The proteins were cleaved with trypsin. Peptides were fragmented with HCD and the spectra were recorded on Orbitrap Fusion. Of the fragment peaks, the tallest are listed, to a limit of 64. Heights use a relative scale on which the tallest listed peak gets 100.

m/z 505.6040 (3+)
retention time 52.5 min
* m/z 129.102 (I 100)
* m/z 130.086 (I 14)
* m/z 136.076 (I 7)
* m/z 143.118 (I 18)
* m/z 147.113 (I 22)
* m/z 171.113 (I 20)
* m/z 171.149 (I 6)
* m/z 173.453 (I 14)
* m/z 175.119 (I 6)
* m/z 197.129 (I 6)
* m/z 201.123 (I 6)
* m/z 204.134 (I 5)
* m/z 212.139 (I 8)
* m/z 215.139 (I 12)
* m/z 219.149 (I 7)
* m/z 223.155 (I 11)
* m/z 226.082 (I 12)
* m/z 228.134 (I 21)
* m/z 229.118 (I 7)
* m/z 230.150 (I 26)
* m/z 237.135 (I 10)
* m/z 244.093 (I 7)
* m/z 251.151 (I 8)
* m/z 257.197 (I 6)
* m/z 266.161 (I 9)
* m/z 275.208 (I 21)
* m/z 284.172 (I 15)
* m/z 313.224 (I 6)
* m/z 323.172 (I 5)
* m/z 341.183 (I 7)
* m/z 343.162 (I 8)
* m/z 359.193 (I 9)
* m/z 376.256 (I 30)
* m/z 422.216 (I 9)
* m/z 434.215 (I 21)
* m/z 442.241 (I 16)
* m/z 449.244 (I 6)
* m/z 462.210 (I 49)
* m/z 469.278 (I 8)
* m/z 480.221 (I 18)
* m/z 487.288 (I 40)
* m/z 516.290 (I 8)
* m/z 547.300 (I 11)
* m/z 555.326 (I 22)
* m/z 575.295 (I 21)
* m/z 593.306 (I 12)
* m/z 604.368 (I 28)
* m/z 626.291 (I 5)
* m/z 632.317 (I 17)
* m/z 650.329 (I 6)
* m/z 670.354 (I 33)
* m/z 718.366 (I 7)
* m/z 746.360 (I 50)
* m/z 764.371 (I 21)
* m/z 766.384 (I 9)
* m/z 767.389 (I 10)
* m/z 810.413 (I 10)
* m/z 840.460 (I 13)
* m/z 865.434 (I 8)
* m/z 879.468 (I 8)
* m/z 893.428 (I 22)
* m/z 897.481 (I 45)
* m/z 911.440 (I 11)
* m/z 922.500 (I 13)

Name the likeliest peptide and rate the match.
ENVHIGNFVETKK (99%)

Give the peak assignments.
129.102 (y1-H2O), 130.086 (y1-NH3), 147.113 (y1), 201.123 (internal-VE-CO), 212.139 (internal-TK-H2O), 223.155 (internal-HI-CO), 226.082 (b2-H2O), 229.118 (internal-VE), 230.150 (internal-TK), 237.135 (internal-VH), 244.093 (b2), 251.151 (internal-HI), 257.197 (y2-H2O), 275.208 (y2), 341.183 (internal-ETK-H2O), 343.162 (b3), 359.193 (internal-ETK), 376.256 (y3), 422.216 (internal-HIGN), 462.210 (b4-H2O), 480.221 (b4), 487.288 (y4-H2O), 575.295 (b5-H2O), 593.306 (b5), 604.368 (y5), 632.317 (b6-H2O), 650.329 (b6), 746.360 (b7-H2O), 764.371 (b7), 893.428 (b8-H2O), 911.440 (b8), 922.500 (y8)
Probably co-isolated: LGGLDLGTHK (2+, m/z 505.79): 171.113 (b2), 228.134 (b3), 284.172 (y2), 442.241 (y4), 555.326 (y5), 670.354 (y6), 840.460 (y8), 897.481 (y9)